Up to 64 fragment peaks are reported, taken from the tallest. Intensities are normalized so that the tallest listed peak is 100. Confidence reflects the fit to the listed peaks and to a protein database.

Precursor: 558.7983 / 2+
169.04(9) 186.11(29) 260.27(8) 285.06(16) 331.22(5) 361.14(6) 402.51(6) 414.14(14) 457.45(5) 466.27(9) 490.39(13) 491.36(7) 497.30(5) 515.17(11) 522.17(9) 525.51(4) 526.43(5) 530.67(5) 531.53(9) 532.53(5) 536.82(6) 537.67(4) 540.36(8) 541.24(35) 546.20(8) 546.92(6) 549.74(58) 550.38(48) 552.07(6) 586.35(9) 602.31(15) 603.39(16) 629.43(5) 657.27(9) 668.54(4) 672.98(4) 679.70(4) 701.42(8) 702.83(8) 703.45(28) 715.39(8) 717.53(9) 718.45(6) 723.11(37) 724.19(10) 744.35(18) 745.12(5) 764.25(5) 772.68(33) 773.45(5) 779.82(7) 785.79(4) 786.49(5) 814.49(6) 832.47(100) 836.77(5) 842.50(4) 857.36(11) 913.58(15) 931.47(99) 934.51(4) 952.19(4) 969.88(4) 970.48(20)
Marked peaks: 169.04 (b2-NH3); 186.11 (b2); 260.27 (y2); 285.06 (b3); 331.22 (y3); 414.14 (b4); 466.27 (y9^2); 497.30 (b5-H2O); 515.17 (b5); 549.74 (p-H2O^2); 586.35 (b6); 602.31 (y6); 703.45 (y7); 715.39 (b7); 814.49 (y8-H2O); 832.47 (y8); 857.36 (b9); 931.47 (y9); 970.48 (b10)
Putative peptide: GQVETAEAAIK
P(correct): 99%
Modifications: none
Elemental formula: C47H81N13O18
Mass error: -0.2 ppm
Bonds covered: 9 of 10
Source protein: BMP family ABC transporter substrate-binding protein (ACWI_25320, A0A1F2PES9)
Location: 308-318
Taxon: Acetobacterium wieringae

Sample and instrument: Species in the dataset: Acetobacterium wieringae and Anaerotignum neopropionicum DSM 3847. The protease used was trypsin. MS2 spectra: CID, acquired on LTQ Orbitrap. MS2 resolution: low (0.5 m/z tolerance).